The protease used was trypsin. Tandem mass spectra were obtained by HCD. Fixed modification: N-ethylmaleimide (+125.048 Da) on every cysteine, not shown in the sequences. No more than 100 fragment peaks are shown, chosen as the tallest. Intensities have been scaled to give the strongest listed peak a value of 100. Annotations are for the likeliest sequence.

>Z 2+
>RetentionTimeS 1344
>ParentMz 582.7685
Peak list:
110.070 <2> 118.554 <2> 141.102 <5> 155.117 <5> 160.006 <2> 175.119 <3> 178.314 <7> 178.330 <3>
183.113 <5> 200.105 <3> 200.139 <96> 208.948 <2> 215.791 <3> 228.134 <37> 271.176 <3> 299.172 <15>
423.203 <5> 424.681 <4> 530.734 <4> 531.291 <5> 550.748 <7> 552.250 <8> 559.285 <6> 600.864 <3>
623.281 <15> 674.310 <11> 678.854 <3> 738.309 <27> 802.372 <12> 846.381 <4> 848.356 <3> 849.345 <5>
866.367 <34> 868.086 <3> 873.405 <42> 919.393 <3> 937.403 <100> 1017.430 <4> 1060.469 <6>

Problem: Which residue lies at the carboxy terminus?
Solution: Arginine, R.

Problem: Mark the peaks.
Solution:
175.119 y1
423.203 y3
552.250 y4
623.281 y5
738.309 y6
866.367 y7
937.403 y8
228.134 b2
299.172 b3
559.285 y5-CH4SO
674.310 y6-CH4SO
802.372 y7-CH4SO
848.356 y7-H2O
849.345 y7-NH3
424.681 y7-H2O 2+
873.405 y8-CH4SO
919.393 y8-H2O
200.139 a2
271.176 a3
200.105 internal AQ

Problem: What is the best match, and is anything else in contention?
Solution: NIAQDAETM(+15.99)R
Assignment confidence: 99%

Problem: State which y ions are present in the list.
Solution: y1, y3, y4, y5, y6, y7 and y8.